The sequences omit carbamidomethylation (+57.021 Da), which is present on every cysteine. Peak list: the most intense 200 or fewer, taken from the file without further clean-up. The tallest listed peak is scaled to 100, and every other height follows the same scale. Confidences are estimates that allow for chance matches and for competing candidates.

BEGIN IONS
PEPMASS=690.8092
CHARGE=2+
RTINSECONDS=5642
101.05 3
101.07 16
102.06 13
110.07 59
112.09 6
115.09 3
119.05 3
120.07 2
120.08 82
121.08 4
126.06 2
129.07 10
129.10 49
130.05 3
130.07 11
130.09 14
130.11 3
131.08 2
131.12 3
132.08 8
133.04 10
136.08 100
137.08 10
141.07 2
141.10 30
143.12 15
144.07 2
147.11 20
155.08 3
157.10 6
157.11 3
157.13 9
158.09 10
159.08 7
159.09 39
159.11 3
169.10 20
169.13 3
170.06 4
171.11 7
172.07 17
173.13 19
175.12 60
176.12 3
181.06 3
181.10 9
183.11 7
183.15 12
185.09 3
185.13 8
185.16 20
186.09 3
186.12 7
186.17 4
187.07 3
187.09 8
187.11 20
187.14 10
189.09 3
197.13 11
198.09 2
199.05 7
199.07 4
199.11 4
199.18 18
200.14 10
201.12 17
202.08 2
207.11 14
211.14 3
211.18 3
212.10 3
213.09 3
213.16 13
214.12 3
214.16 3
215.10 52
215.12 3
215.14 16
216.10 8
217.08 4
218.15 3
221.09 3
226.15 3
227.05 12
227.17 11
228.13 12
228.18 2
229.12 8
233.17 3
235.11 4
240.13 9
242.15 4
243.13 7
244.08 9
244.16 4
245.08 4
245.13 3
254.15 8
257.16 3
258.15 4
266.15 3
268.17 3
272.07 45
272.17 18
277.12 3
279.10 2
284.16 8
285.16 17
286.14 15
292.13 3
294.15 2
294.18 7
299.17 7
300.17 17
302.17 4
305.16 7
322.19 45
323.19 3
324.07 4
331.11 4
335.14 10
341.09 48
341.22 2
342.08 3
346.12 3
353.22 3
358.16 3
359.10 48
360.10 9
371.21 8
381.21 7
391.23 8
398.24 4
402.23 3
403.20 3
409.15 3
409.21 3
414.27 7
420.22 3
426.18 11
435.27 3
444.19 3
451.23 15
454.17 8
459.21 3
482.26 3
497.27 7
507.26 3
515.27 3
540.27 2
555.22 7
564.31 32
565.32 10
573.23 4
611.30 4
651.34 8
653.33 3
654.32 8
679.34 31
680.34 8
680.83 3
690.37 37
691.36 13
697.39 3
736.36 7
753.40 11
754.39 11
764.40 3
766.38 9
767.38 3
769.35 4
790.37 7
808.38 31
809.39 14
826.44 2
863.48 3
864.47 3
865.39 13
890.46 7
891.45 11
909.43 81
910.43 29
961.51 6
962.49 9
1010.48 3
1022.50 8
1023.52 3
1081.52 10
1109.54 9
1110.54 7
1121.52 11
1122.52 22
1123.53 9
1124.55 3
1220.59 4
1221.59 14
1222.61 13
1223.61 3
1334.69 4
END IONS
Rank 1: CQ[Ammonia-loss]SLTEDLEFR
Assignment confidence: strong, 90%
Other candidates: none in contention
Modifications: ammonia loss on Q2
Mass error: +0.8 ppm
Bonds covered: 10 of 10
Protein match: Lamin-B1 (LMNB1, P20700)
Residues the ladder does not order: none
Ions assigned:
  175.12 y1
  322.19 y2
  451.23 y3
  564.31 y4
  679.34 y5
  808.38 y6
  909.43 y7
  1022.50 y8
  1109.54 y9
  1220.59 y10
  272.07 b2
  359.10 b3
  573.23 b5
  157.11 y1-H2O
  158.09 y1-NH3
  305.16 y2-NH3
  790.37 y6-H2O
  341.09 b3-H2O
  342.08 b3-NH3
  454.17 b4-H2O
  555.22 b5-H2O
  133.04 a1
  244.08 a2
  331.11 a3
  284.16 internal SLT-H2O
  302.17 internal SLT
  346.12 internal TED
  358.16 internal EDL
  459.21 internal LTED
  102.06 E immonium
  112.09 R-NH3 immonium
  120.08 F immonium
  121.08 F immonium 13C
  176.12 y1 13C
  323.19 y2 13C
  360.10 b3 13C
  565.32 y4 13C
  809.39 y6 13C
  910.43 y7 13C
  1110.54 y9 13C

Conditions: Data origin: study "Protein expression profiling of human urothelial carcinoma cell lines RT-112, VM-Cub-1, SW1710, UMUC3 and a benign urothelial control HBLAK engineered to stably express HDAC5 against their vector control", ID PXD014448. The sample was obtained from Homo sapiens. The sample: strain: UM-UC-3; material: cultured cells; genotype: empty vector control; health: urothelial carcinoma; medium: DMEM GlutaMAX with 10% fetal calf serum. Enzyme: trypsin. Fragment spectra were generated by HCD and measured on Q Exactive.